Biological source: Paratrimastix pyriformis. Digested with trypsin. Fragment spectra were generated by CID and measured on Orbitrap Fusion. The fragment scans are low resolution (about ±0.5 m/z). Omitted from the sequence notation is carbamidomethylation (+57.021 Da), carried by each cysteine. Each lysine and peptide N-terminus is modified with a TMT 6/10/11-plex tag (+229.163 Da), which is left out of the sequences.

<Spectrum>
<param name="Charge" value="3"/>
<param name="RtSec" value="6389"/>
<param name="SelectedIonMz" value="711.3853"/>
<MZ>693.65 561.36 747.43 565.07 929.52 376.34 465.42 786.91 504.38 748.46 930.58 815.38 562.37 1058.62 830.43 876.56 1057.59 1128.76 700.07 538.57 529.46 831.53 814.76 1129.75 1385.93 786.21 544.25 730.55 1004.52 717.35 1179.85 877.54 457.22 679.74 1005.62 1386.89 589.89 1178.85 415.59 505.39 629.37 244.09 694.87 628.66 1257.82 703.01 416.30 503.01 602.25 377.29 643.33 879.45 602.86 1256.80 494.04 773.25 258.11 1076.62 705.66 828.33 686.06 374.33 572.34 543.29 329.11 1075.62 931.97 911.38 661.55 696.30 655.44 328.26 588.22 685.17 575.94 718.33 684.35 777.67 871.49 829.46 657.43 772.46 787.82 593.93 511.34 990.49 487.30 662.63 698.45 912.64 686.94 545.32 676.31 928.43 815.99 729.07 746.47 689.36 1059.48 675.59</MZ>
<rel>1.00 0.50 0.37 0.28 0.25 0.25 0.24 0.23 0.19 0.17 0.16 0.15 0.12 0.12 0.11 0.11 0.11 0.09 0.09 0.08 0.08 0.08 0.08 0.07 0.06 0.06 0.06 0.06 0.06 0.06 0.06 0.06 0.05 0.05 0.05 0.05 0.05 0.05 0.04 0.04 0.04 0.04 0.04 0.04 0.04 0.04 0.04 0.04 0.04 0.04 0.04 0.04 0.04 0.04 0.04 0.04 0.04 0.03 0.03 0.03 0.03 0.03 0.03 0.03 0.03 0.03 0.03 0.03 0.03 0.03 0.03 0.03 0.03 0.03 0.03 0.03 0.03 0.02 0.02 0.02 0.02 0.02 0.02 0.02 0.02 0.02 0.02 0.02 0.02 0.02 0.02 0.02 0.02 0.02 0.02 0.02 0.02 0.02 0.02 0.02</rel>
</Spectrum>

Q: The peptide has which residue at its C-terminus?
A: Lysine (K)

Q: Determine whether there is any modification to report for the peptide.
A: Modifications to report: none.

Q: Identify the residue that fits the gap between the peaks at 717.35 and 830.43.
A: The match is leucine or isoleucine (L/I): gap 113.08, residue mass 113.08.

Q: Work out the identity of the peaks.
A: 376.34 -> y1+ +K | 504.38 -> y2+ +Q | 561.36 -> y3+ +G | 747.43 -> y4+ +W | 876.56 -> y5+ +E | 1004.52 -> y6+ +Q | 1075.62 -> y7+ +A | 538.57 -> y7++ | 717.35 -> b5+ | 830.43 -> b6+ +L | 929.52 -> b7+ +V | 465.42 -> b7++ | 1057.59 -> b8+ +Q | 1128.76 -> b9+ +A | 565.07 -> b9++ | 1256.80 -> b10+ +Q | 693.65 -> b11++ +E | 815.38 -> b13++ +WG | 487.30 -> y2-NH3+ | 1058.62 -> y7-NH3+ | 529.46 -> b8++ or y7-H2O++ | 377.29 -> y1+ isotope | 505.39 -> y2+ isotope | 562.37 -> y3+ isotope | 718.33 -> b5+ isotope | 748.46 -> y4+ isotope | 877.54 -> y5+ isotope | 930.58 -> b7+ isotope | 1059.48 -> y7-NH3+ isotope | 1129.75 -> b9+ isotope

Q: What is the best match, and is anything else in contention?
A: ASAEELVQAQEWGQK (secure)

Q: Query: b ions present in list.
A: b5, b6, b7, b8, b9, b10, b11 and b13.

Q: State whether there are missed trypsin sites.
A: There are none.